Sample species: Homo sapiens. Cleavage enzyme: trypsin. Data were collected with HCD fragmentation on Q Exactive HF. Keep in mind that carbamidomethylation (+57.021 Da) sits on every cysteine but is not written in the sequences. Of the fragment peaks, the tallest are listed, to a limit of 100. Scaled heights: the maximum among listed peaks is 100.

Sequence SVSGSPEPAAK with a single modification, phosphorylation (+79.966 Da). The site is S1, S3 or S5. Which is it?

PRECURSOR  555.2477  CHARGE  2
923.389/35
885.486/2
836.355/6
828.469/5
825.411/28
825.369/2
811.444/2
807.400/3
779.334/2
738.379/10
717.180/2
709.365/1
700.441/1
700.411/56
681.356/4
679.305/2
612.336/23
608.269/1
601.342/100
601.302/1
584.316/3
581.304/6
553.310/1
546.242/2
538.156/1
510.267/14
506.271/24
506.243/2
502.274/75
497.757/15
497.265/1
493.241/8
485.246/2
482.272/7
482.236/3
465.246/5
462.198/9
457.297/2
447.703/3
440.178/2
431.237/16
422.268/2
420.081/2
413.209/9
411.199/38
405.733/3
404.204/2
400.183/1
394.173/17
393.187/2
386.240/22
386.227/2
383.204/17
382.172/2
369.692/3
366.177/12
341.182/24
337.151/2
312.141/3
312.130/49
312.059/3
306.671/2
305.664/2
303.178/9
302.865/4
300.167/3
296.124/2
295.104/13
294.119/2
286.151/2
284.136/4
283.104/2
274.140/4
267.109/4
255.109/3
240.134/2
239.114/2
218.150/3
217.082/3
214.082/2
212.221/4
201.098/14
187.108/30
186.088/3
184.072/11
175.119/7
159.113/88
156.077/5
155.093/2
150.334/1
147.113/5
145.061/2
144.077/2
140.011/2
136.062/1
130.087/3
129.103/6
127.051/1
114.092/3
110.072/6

Site = S5; peptide = SVSGS(ph)PEPAAK. S5, not S3, is consistent with b3 at 274.140, y7 at 779.334 and y8 at 836.355. b2 at 187.108, y9++ at 462.198 and y9 at 923.389 can be matched with the modification on S5, but not with it on S1.

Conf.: high
Fragment annotation: a2 (159.113) | y9 (923.389) | b2 (187.108) | y9-H3PO4 (825.411) | y7-H3PO4++ (341.182) | y6 (612.336) | y4 (386.240) | y8-H3PO4 (738.379) | y9++ (462.198) | y9-H3PO4++ (413.209) | y8 (836.355) | y1-H2O (129.103) | y1 (147.113) | y7-H3PO4 (681.356) | b3 (274.140) | y1-NH3 (130.087) | y2 (218.150) | int(SGS(ph)) (312.059) | y8-H3PO4++ (369.692) | y6++ (306.671) | y7 (779.334) | int(PAA) (240.134) | precursor-H2O++ (546.242) | b5-H3PO4 (400.183)